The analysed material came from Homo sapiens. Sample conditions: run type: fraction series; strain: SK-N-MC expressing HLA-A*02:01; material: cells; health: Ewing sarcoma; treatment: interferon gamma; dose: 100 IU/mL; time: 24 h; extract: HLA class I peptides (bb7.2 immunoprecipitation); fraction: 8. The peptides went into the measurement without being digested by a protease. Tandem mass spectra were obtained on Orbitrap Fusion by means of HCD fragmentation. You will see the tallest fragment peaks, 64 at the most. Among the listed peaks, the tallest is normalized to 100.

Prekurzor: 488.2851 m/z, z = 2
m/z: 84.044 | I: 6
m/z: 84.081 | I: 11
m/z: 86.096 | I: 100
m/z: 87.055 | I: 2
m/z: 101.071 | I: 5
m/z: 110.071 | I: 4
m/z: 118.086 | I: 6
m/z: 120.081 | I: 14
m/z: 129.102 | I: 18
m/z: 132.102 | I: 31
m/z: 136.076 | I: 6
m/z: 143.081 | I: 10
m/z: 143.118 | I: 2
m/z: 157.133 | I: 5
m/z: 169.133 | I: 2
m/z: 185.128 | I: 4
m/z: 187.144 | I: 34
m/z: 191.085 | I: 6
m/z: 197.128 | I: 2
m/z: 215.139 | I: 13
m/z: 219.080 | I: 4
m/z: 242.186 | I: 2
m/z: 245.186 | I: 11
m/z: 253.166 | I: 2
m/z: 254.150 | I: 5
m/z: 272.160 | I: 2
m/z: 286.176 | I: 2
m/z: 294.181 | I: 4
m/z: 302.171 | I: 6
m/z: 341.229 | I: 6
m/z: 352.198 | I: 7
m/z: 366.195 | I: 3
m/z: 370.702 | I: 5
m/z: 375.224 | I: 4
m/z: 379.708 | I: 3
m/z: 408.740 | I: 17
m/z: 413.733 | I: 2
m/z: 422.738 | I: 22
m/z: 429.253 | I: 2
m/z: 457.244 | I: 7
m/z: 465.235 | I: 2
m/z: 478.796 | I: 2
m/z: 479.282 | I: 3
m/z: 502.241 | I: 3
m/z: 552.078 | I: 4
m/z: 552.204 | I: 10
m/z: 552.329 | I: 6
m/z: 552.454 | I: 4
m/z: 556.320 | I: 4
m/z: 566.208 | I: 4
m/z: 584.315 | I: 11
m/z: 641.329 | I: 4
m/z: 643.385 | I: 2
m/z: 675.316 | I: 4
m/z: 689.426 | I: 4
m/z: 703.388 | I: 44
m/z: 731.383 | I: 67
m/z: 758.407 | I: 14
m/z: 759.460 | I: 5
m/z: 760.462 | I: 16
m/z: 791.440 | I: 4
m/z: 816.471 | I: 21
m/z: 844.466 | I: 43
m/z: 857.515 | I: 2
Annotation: 132.102 (y1) | 245.186 (y2) | 791.440 (y7) | 185.128 (b2) | 341.229 (b3) | 584.315 (b6) | 731.383 (b7) | 366.195 (b7++) | 844.466 (b8) | 422.738 (b8++) | 413.733 (b8-H2O++) | 157.133 (a2) | 556.320 (a6) | 703.388 (a7) | 816.471 (a8) | 479.282 (precursor-H2O++) | 84.044 (immonium E-H2O) | 86.096 (immonium L/I) | 120.081 (immonium F)
Putative peptide: ALREGGFLL
Match probability: 95%
Modified residues: none
Error: +0.7 ppm
Intensity explained: 59%
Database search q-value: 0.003
Taxon: Homo sapiens
Neutral mass: 974.556 Da
Likely co-fragmented peptide: SMPPVYPSV, 2+, precursor 488.74. Ions: 118.086 (y1) | 219.080 (b2) | 302.171 (y3) | 465.235 (y4) | 675.316 (b6) | 758.407 (y7)